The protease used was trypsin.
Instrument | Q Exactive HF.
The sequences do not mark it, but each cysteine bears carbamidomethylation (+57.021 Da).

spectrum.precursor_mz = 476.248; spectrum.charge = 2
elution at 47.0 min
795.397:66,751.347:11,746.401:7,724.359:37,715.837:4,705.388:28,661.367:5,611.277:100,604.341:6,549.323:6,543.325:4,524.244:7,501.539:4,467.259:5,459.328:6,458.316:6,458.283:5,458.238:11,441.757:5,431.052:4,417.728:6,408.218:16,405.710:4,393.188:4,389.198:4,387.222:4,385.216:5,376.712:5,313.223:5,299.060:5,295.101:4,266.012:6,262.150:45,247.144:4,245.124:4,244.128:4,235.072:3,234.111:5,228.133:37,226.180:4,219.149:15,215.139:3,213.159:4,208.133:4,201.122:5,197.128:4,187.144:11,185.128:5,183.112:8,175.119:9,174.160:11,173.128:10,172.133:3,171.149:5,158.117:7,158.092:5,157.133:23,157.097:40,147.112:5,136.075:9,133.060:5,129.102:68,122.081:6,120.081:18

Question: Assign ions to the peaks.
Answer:
- y1 +R, 175.12
- y2 +S, 262.15
- y4 +FD, 524.24
- y5 +S, 611.28
- y6 +I, 724.36
- y7 +A, 795.40
- b2 +GV, 157.10
- b3 +A, 228.13
- y1-NH3, 158.09
- y2-NH3, 245.12
- y7-H2O 2+, 389.20
- a2, 129.10
- int. AI-CO, 157.13
- int. IS-CO, 173.13
- int. IS-H2O, 183.11
- int. AI, 185.13
- int. IS, 201.12
- imm. F, 120.08

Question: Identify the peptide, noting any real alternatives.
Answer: GVAISFDSR - very high

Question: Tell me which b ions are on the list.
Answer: b2 and b3.

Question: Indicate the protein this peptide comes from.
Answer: Phosphoglucomutase (C6Y08_08720, A0ABX5CZA1, Lactiplantibacillus pentosus), residues 87 to 95; it is shared, with other genes numbering 4.

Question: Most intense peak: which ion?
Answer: The ion at m/z 611.277 is y5, corresponding to the last 5 residues (SFDSR), charge 1+.

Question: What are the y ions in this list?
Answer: y1, y2, y4, y5, y6 and y7.